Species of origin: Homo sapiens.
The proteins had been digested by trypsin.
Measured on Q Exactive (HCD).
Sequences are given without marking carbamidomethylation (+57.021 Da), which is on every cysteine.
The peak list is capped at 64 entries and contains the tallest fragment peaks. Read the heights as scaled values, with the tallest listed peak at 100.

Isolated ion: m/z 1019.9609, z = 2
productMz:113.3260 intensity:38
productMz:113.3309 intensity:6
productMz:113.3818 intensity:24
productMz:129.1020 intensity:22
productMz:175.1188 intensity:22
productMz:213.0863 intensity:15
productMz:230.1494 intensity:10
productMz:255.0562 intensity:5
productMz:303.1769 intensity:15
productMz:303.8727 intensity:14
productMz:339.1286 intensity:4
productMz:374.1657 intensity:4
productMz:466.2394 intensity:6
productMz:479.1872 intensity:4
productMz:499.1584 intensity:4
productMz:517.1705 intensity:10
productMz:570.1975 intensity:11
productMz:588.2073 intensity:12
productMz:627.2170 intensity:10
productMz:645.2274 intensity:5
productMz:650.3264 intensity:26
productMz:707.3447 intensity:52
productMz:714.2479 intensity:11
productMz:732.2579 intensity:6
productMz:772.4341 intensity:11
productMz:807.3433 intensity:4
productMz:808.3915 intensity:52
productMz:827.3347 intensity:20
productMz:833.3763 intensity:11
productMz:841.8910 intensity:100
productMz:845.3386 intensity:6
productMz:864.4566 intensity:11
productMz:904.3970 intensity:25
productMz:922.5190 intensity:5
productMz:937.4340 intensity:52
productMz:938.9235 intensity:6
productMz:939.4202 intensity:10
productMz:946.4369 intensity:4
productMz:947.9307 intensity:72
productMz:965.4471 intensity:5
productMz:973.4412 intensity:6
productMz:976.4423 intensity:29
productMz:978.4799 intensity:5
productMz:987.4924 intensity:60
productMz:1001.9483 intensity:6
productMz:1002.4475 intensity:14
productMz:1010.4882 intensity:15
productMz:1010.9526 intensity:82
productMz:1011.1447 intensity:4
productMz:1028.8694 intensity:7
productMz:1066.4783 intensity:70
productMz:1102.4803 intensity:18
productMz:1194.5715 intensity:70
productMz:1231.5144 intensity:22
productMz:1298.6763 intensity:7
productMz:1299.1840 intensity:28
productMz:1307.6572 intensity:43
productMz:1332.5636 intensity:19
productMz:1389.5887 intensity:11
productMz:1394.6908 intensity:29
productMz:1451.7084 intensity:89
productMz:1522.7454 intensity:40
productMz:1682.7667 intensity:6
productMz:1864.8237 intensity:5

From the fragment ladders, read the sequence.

From precursor m/z 1019.9609 and charge 2+, the neutral mass comes to 2037.907 Da.

The y-ion series, read from the C-terminus, with a start of 19.018 (water plus a proton):
y1 175.1188: +156.1010 = R
y2 303.1769: +128.0581 = Q
y3 466.2394: +163.0625 = Y
y5 650.3264: +184.0870 = a gap, perhaps P + S
y6 707.3447: +57.0183 = G
y7 808.3915: +101.0468 = T
y8 937.4340: +129.0425 = E
y9 1066.4783: +129.0443 = E
y10 1194.5715: +128.0932 = K
y11 1307.6572: +113.0857 = L/I
y12 1394.6908: +87.0336 = S
y13 1451.7084: +57.0176 = G
y14 1522.7454: +71.0370 = A
y15 1682.7667: +160.0213 = C(+57.02)
Intact peptide (MH+) less the final y ion: 356.15 = an unresolved gap

Reading the b ions from the N-terminus, with a proton (1.007) as the start:
b ion 517.1705: +516.1632 = an unresolved gap
b ion 588.2073: +71.0368 = A
b ion 645.2274: +57.0201 = G
b ion 732.2579: +87.0305 = S
b ion 845.3386: +113.0807 = L/I
b ion 973.4412: +128.1026 = K
b ion 1102.4803: +129.0391 = E
b ion 1231.5144: +129.0341 = E
b ion 1332.5636: +101.0492 = T
b ion 1389.5887: +57.0251 = G

That gives <gap 356.15>CAGSLKEETG<gap 184.0870>YQR; these steps do not settle the rest. L = Leu or Ile.

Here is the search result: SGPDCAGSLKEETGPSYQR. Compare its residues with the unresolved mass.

356.15 = SGPD (calculated 356.133)
184.0870 = PS (calculated 184.085)
The whole peptide comes to 2037.906 Da, against 2037.907 measured.

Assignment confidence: 0.99
Fragment ions:
175.1188 → y1
213.0863 → PD internal
303.1769 → y2
339.1286 → b4-18
466.2394 → y3
499.1584 → b5-18
517.1705 → b5
570.1975 → b6-18
588.2073 → b6
627.2170 → b7-18
645.2274 → b7
650.3264 → y5
707.3447 → y6
714.2479 → b8-18
732.2579 → b8
808.3915 → y7
827.3347 → b9-18
833.3763 → y15-17^2+
841.8910 → y15^2+
845.3386 → b9
937.4340 → y8
938.9235 → y17-18^2+
939.4202 → y17-17^2+
947.9307 → y17^2+
973.4412 → b10
976.4423 → y18^2+
1010.9526 → prec-18^2+
1066.4783 → y9
1102.4803 → b11
1194.5715 → y10
1231.5144 → b12
1307.6572 → y11
1332.5636 → b13
1389.5887 → b14
1394.6908 → y12
1451.7084 → y13
1522.7454 → y14
1682.7667 → y15